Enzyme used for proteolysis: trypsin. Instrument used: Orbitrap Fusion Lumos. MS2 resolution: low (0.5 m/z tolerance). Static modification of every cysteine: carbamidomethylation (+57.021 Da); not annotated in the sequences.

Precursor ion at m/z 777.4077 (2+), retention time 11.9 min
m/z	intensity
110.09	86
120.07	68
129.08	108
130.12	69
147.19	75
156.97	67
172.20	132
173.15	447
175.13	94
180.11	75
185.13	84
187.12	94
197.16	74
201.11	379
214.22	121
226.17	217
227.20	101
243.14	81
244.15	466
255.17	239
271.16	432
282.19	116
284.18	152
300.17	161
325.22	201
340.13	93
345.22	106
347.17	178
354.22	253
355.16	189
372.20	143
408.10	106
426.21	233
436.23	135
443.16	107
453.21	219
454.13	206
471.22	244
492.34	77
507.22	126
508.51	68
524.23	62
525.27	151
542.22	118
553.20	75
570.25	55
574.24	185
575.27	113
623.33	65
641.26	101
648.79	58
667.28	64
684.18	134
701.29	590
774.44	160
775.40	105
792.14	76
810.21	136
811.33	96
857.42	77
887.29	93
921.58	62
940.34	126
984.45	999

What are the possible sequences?
SLVNGVPWPQEATR (high)

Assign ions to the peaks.
a2 173.15, y1 175.13, b2 201.11, b3-18 282.19, b3 300.17, y3 347.17, a5 443.16, b5-18 453.21, b5 471.22, y9^2 or a6 542.22, b6-17 553.20, b6 570.25, b7 667.28, y6 701.29, y7 887.29, y8 984.45

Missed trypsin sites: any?
No, none.

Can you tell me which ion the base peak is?
The peak at m/z 984.45 belongs to y8, i.e. the last 8 residues (PWPQEATR), charge 1+.

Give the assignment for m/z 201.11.
m/z 201.11 is b2: the first 2 residues (SL), charge 1+.

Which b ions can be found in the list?
b2, b3, b5, b6 and b7.